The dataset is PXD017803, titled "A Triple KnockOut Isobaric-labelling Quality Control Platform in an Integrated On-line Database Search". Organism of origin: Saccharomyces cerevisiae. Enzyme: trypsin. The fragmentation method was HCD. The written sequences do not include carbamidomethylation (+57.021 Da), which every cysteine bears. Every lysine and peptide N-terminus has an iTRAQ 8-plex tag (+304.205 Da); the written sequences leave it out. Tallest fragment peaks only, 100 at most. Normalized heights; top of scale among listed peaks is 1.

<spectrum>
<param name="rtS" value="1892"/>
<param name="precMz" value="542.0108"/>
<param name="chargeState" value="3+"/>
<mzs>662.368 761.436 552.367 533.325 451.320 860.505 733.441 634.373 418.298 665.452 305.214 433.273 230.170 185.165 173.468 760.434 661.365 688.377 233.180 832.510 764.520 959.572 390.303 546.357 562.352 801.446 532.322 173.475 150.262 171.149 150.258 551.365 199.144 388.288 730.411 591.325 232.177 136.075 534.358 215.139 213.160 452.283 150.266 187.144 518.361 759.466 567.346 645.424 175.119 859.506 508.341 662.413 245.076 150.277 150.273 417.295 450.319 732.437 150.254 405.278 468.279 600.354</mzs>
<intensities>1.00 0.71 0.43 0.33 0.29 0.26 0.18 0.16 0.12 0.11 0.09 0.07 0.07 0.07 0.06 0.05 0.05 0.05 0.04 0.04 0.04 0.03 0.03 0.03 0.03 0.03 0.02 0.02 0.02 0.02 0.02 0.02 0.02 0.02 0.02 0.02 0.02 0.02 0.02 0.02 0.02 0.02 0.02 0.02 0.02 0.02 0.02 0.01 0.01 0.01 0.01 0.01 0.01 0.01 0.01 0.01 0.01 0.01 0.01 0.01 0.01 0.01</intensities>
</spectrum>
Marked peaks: {"b3": 662.37, "b4": 761.44, "y2": 552.37, "b2": 533.33, "y1": 451.32, "b5": 860.51, "a4": 733.44, "a3": 634.37, "b1": 418.30, "y3": 665.45, "intact tag": 305.21, "int. VI-CO": 185.17, "a5": 832.51, "y4": 764.52, "b6": 959.57, "a1": 390.30, "y7(2+)": 546.36, "int. VV-CO": 171.15, "int. VV": 199.14, "y2-H2O": 534.36, "int. IT": 215.14, "int. VI": 213.16, "int. IT-CO": 187.14, "int. DE": 245.08}
Best hit: LDEVVVITK
How sure: confident
Molecular formula: C60[13C]14H130N16[15N]2O21
Error: +2.3 ppm
Intensity explained: 82%
Protein match: 5-methyltetrahydropteroyltriglutamate--homocysteine methyltransferase (MET6, P05694)
Protein positions: 365-373
Precursor neutral mass: 1623.011 Da
Order not shown by the fragments: none